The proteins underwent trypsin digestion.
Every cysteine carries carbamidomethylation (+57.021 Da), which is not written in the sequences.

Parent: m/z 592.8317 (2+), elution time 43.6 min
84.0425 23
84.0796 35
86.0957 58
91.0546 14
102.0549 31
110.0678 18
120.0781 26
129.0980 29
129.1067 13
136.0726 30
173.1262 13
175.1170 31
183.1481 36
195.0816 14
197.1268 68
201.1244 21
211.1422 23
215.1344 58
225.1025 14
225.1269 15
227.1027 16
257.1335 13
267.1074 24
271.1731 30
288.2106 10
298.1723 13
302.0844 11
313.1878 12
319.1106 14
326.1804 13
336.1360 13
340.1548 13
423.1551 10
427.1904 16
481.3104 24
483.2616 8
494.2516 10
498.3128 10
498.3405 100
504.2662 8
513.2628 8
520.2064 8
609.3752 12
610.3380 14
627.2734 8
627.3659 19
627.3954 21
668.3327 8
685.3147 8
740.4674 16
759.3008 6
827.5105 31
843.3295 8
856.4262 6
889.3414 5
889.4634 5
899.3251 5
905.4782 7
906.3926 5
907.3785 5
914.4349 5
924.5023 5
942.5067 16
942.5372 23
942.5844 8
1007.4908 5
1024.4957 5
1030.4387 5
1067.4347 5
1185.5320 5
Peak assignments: 175.1170: y1 +R; 288.2106: y2 +I; 498.3405: y4 +PL; 627.3954: y5 +E; 740.4674: y6 +L; 827.5105: y7 +S; 942.5372: y8 +D; 271.1731: y2-NH3; 481.3104: y4-NH3; 609.3752: y5-H2O; 610.3380: y5-NH3; 924.5023: y8-H2O; 225.1269: b2-H2O; 340.1548: b3-H2O; 427.1904: b4-H2O; 102.0549: a1; 215.1344: a2; 183.1481: int(PL-CO); 201.1244: int(SL); 211.1422: int(PL); 227.1027: int(EP); 84.0425: E-H2O immonium; 86.0957: L/I immonium
Interpretation: EIDSLEPLIR [99%]
Modifications: none; Calculated monoisotopic mass: 1183.6449 Da; Precursor error: +3.4 ppm; Intensity explained: 51%; Bonds covered: 7 of 9; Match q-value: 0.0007